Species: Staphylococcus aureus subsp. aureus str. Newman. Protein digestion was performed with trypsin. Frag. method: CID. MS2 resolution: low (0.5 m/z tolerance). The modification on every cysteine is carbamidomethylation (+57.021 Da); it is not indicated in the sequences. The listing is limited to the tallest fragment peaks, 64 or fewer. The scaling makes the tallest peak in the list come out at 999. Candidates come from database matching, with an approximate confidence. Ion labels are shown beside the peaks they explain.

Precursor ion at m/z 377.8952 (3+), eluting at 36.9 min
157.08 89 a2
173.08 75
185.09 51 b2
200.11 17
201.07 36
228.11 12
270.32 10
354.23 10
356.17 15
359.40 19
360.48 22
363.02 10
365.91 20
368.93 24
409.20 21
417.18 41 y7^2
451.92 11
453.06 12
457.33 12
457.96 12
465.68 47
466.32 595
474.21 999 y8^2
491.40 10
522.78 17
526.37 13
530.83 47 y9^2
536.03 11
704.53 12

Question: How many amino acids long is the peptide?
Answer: The peptide has 10 residues.

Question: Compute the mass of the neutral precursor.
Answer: Applying (m/z − 1.00728) × 3 yields 1130.664 Da.

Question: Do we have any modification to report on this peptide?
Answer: Yes (a heavy SILAC label on K9 and a heavy SILAC label on K10).

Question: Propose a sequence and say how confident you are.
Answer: AININVDTK[Label:13C(6)15N(2)]K[Label:13C(6)15N(2)] (99%)